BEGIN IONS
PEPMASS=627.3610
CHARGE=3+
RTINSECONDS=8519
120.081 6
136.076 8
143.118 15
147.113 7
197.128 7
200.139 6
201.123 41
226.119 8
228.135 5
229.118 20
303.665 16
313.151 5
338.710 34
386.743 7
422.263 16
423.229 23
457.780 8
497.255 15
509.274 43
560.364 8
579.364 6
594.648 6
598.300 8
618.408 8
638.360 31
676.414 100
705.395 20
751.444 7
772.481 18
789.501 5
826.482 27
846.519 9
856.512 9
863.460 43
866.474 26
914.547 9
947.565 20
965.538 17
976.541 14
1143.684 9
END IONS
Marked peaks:
147.113,y1 +K
579.364,y5
676.414,y6 +P
338.710,y6 2+
789.501,y7 +I
846.519,y8 +G
947.565,y9 +T
1143.684,y11 +PV
826.482,y17 2+
229.118,b2 +N[Deamidated]L
423.229,b4 +PP
772.481,y7-NH3
386.743,y7-NH3 2+
201.123,a2
197.128,VP internal
228.135,GAV internal
313.151,PSGA internal
509.274,PPSGAV internal
Proposed peptide: N[Deamidated]LPPSGAVPVTGIPPHVVK
Chance of being right: 0.98
Modifications: deamidation on N1 | Calculated monoisotopic mass: 1879.0567 Da | Precursor error: +2.4 ppm | Organism: Homo sapiens | Neutral mass: 1879.061 Da | Residues whose order the peaks leave open: N1-L2, S5-V8, P9-V10, P15-V18

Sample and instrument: The sample originates from Homo sapiens. Proteolytic enzyme: trypsin. Frag. method: HCD.